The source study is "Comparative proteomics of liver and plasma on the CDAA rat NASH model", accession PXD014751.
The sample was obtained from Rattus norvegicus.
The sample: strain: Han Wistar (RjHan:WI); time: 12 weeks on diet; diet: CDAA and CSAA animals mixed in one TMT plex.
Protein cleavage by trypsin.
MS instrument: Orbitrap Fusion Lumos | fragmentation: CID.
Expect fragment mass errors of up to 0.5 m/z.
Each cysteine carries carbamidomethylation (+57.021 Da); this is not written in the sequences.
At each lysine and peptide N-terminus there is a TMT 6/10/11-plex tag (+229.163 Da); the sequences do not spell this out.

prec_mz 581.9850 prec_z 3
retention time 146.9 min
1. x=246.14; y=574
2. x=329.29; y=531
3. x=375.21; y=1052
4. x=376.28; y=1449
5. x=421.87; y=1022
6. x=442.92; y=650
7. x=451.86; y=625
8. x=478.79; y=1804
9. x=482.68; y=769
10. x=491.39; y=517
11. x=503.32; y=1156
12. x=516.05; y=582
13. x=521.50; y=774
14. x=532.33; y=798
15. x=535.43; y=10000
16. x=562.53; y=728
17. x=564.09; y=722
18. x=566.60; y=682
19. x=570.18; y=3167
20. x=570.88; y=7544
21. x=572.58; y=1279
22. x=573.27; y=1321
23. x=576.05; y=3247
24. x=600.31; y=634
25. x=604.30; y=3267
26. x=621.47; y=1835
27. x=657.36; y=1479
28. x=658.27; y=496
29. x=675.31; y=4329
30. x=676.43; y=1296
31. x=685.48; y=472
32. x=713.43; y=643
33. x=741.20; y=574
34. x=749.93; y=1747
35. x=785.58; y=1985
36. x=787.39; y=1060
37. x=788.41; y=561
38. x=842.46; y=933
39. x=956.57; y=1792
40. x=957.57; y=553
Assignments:
246.14	y2
375.21	y3
503.32	y4
604.30	y5
675.31	y6
451.86	y8(2+)
573.27	y10(2+)
600.31	b3
713.43	b4
842.46	b5
421.87	b5(2+)
956.57	b6
478.79	b6(2+)
535.43	b7(2+)
570.88	b8(2+)
621.47	b9(2+)
749.93	b11(2+)
785.58	b12(2+)
657.36	y6-18
329.29	y6-18(2+)
442.92	y8-18(2+)
576.05	precursor-18(3+)
676.43	y6 isotope
957.57	b6 isotope
Top candidate: QLELENLATQEAR [0.99]
Chemical formula: C71[13C]4H127N20[15N]O26
Theoretical neutral mass: 1742.9366 Da
Precursor error: -1.9 ppm
Matched intensity: 77%
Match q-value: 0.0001
Neutral mass: 1742.933 Da
Order not shown by the fragments: Q1-E3